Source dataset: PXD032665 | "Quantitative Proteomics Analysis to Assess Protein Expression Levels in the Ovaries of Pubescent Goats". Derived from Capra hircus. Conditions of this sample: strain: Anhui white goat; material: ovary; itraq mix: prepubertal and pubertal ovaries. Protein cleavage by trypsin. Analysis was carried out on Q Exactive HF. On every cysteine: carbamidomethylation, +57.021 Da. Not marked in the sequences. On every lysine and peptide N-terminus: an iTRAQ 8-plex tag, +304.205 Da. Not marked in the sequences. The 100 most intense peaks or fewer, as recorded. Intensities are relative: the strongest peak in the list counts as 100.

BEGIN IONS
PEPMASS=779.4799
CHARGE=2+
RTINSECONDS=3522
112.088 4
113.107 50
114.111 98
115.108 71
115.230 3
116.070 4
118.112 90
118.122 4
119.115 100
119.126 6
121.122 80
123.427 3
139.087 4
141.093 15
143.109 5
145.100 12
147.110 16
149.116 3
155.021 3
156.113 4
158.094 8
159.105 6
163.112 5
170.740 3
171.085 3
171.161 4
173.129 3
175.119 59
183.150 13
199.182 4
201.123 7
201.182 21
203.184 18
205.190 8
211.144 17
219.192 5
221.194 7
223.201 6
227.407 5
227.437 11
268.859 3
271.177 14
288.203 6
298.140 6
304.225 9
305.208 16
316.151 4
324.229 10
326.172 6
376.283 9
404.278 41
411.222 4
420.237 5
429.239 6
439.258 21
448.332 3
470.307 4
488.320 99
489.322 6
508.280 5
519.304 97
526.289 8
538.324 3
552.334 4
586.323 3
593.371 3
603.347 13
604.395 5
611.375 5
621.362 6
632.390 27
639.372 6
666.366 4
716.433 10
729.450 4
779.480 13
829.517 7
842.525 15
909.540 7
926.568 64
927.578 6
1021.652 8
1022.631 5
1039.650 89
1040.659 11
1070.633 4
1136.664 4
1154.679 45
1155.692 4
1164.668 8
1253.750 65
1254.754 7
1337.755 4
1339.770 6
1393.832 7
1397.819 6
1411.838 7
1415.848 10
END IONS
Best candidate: VDLPLIDSLIR (confidence 99%)
Modifications: only the fixed ones | Elemental formula: C64[13C]7H124N17[15N]O20 | Cleavages seen: 9 of 10 | Observed mass: 1556.945 Da
Peak labels: 112.088 -> Imm-R-NH3, 113.107 -> reporter, 114.111 -> reporter, 115.108 -> reporter, 118.112 -> reporter, 118.122 -> reporter, 119.115 -> reporter, 121.122 -> reporter, 158.094 -> y1-NH3, 173.129 -> internal-SL-CO, 175.119 -> y1, 183.150 -> internal-LP-CO, 201.123 -> internal-SL, 211.144 -> internal-LP, 271.177 -> y2-NH3, 288.203 -> y2, 298.140 -> internal-IDS-H2O, 316.151 -> internal-IDS, 324.229 -> internal-LPL, 326.172 -> internal-DLP, 376.283 -> a1, 404.278 -> b1, 439.258 -> internal-DLPL, 470.307 -> y4-H2O, 488.320 -> y4, 489.322 -> y4 iso1, 519.304 -> b2, 526.289 -> internal-PLIDS, 586.323 -> y5-NH3, 603.347 -> y5, 604.395 -> a3, 632.390 -> b3, 639.372 -> internal-PLIDSL, 716.433 -> y6, 729.450 -> b4, 779.480 -> p^2, 829.517 -> y7, 842.525 -> b5, 909.540 -> y8-NH3, 926.568 -> y8, 927.578 -> y8 iso1, 1021.652 -> y9-H2O, 1022.631 -> y9-NH3, 1039.650 -> y9, 1040.659 -> y9 iso1, 1070.633 -> b7, 1136.664 -> y10-H2O, 1154.679 -> y10, 1155.692 -> y10 iso1